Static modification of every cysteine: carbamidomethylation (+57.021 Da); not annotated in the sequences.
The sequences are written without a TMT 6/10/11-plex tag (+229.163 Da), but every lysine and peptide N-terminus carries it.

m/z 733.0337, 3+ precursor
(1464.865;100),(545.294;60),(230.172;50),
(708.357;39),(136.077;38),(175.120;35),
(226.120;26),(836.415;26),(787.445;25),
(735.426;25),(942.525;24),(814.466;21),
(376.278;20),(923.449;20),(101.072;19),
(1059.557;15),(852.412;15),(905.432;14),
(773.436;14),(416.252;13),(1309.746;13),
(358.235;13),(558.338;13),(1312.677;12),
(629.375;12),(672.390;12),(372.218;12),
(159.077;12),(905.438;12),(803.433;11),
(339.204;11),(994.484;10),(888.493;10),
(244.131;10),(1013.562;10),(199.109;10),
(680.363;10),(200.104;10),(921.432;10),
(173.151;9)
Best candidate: no peptide assigned
Precursor neutral mass: 2196.079 Da

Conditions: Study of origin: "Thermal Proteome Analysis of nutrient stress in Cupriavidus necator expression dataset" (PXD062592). The sample comes from Cupriavidus necator H16. Sample conditions: strain: H16; material: cells. The protein sample was treated with trypsin for digestion. Tandem mass spectra were obtained on Q Exactive. The software merged each recognised isotope cluster into one peak at charge 1.